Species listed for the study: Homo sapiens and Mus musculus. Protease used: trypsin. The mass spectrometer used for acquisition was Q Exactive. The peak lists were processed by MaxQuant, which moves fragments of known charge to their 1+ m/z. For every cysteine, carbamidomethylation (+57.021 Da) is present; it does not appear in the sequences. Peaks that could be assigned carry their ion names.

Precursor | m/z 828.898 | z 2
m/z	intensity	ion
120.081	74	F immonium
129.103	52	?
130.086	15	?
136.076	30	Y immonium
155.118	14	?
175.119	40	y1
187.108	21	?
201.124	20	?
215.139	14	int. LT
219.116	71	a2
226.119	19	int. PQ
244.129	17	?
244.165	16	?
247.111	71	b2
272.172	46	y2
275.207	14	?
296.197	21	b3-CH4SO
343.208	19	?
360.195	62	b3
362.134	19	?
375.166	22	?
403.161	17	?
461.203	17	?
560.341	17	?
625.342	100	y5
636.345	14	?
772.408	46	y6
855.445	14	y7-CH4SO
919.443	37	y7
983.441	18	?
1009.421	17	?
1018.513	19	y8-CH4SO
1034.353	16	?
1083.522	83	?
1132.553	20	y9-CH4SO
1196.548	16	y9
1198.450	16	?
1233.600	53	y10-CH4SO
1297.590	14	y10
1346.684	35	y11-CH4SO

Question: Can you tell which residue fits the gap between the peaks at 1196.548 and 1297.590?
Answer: The gap amounts to 101.042; the matching residue is threonine (T) at residue mass 101.048.

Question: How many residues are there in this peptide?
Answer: The peptide is 13 residues long.

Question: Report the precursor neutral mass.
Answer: The calculation (m/z − 1.00728) × 2 returns 1655.781 Da.

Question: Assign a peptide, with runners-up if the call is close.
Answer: M(ox)VLTNYM(ox)FPQQPR
Confidence in the match: high, 99%
Not ruled out: nothing close